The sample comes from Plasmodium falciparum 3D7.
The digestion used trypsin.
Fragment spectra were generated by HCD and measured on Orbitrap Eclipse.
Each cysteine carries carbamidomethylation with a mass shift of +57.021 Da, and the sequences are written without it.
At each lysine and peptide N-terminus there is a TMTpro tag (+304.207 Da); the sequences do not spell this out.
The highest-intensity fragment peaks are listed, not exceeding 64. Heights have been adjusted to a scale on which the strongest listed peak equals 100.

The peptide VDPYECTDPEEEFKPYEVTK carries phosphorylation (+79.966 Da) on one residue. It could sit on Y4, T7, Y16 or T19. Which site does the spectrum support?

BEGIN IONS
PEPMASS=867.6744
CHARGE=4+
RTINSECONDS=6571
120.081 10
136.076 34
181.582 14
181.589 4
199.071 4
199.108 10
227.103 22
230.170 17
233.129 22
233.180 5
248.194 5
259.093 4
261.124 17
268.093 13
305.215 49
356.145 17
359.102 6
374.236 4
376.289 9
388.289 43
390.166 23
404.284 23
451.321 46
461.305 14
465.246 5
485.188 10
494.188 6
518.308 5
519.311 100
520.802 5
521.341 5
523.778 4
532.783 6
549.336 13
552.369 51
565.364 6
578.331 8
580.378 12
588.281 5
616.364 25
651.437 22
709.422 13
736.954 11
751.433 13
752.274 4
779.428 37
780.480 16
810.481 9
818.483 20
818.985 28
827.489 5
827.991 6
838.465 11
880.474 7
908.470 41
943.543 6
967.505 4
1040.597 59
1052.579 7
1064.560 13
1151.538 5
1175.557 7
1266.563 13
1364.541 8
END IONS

Localization to T7 is in line with b4 at 779.428 and b5 at 908.470; localization to Y4 is not. What is seen for y7++ at 736.954, y8++ at 810.481 and y6 at 1040.597 fits T7 and does not fit Y16. T7 fits y2 at 552.369, y3 at 651.437 and y6 at 1040.597; the alternative, T19, fails to. The site of modification is T7; the peptide is VDPYECT[+79.9663]DPEEEFKPYEVTK.

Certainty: almost certain
Assignments: imm(F) 120.081; imm(Y) 136.076; PE-CO internal 199.108; PE internal 227.103; PY-CO internal 233.129; EE internal 259.093; PY internal 261.124; intact tag 305.215; PEE internal 356.145; a1 376.289; PYE internal 390.166; b1 404.284; y1 451.321; PEEE internal 485.188; b2 519.311; y6++ 520.802; y2 552.369; FK internal 580.378; b3 616.364; y3 651.437; EFK internal 709.422; y7++ 736.954; a4 751.433; b4 779.428; y4 780.480; y8++ 810.481; EEFK internal 838.465; a5 880.474; b5 908.470; y5 943.543; y6 1040.597; y12++ 1052.579; PEEEFK internal 1064.560; b7-H3PO4 1151.538; b8-H3PO4 1266.563; b8 1364.541